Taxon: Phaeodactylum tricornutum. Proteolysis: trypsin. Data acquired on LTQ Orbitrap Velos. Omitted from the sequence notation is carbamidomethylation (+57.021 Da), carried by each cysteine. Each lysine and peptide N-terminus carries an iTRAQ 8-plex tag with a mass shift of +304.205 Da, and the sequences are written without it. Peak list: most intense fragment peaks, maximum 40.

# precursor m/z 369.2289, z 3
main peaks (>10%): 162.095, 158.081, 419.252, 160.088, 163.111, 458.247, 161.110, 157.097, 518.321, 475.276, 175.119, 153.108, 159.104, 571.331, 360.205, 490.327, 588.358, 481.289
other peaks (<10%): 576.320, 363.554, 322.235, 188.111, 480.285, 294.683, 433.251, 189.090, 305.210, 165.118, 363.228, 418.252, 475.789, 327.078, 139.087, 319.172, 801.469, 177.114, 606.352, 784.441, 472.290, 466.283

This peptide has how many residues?
7 amino acid residues.

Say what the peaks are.
y1 = 175.119; y3 = 418.252; y4 = 475.276; y5 = 588.358; y5++ = 294.683; b1 = 419.252; b2 = 518.321; b6++ = 466.283; y4-NH3 = 458.247; y5-NH3 = 571.331; a2 = 490.327; precursor-H2O+++ = 363.228; precursor-NH3+++ = 363.554; intact tag = 305.210

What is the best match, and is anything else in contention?
NVIGSRR, high